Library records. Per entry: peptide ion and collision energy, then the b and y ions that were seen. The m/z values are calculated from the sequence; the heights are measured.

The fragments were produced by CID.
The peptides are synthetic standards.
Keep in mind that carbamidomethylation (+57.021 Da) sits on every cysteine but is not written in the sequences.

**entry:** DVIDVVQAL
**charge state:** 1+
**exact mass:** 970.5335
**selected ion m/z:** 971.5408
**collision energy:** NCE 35
m/e  norm. int.  assignment
328.187  1  b3
331.198  1  y3
430.266  2  y4
443.214  5  b4
529.334  1  y5
542.282  19  b5
641.350  30  b6
644.361  2  y6
757.445  2  y7
769.409  13  b7
840.446  100  b8
856.514  1  y8
END

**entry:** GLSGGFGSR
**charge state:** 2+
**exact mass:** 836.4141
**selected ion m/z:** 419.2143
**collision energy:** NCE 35
m/e  norm. int.  assignment
171.113  24  b2
175.119  1  y1
233.624  1  y4++
258.145  12  b3
262.135  3  y5++
262.151  3  y2
290.646  1  y6++
315.166  3  b4
319.172  16  y3
334.162  27  y7++
372.188  5  b5
390.704  1  y8++
466.241  8  y4
519.256  8  b6
523.262  15  y5
576.278  1  b7
580.284  23  y6
663.310  1  b8
667.316  100  y7
END

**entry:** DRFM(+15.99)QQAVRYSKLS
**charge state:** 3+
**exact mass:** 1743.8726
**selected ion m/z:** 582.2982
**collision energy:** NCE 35
m/e  norm. int.  assignment
210.106  1  b3++
219.134  9  y2
272.135  2  b2
283.623  1  b4++
299.166  1  y5++
347.652  3  b5++
377.216  1  y6++
411.682  4  b6++
419.204  2  b3
426.751  1  y7++
434.261  1  y4
447.200  3  b7++
462.269  1  y8++
526.298  57  y9++
566.239  7  b4
574.785  1  b9++
590.328  1  y10++
597.324  1  y5
656.317  3  b10++
663.845  1  y11++
694.298  3  b5
699.833  15  b11++
737.380  6  y12++
753.425  3  y6
763.880  100  b12++
815.430  1  y13++
820.422  12  b13++
822.356  2  b6
852.494  3  y7
893.393  2  b7
923.531  3  y8
992.462  1  b8
1051.589  1  y9
1148.563  1  b9
1179.648  1  y10
END

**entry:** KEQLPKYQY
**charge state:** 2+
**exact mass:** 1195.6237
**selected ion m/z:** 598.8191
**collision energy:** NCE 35
m/e  norm. int.  assignment
182.081  4  y1
250.147  1  b4++
258.145  13  b2
301.153  1  y4++
310.140  7  y2
362.721  1  b6++
386.203  7  b3
406.221  2  y6++
444.253  7  b7++
470.250  36  y7++
473.203  9  y3
499.287  98  b4
508.282  43  b8++
601.298  1  y4
698.351  100  y5
724.435  26  b6
811.435  20  y6
887.499  35  b7
939.493  14  y7
1015.557  5  b8
1068.536  31  y8
END

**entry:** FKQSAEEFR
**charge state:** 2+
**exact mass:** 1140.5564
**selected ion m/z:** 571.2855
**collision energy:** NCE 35
m/e  norm. int.  assignment
175.119  1  y1
246.134  1  b4++
276.171  29  b2
281.653  1  b5++
322.187  21  y2
326.158  1  y5++
346.174  1  b6++
369.674  1  y6++
404.229  20  b3
433.704  1  y7++
451.230  8  y3
484.230  1  b8++
491.261  3  b4
497.751  18  y8++
562.298  34  b5
580.273  9  y4
651.310  11  y5
691.341  4  b6
738.342  53  y6
820.384  13  b7
866.400  100  y7
967.452  2  b8
994.495  1  y8
END

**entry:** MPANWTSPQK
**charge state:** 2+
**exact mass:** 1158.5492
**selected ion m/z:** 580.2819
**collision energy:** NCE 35
m/e  norm. int.  assignment
229.101  4  b2
275.171  1  y2
280.656  1  y5++
300.138  7  b3
372.224  18  y3
373.695  1  y6++
414.181  8  b4
459.256  21  y4
466.235  3  y8++
514.762  100  y9++
560.304  23  y5
600.260  7  b5
701.308  4  b6
746.383  23  y6
788.340  51  b7
860.426  20  y7
885.392  1  b8
931.463  28  y8
1013.451  7  b9
1028.516  27  y9
END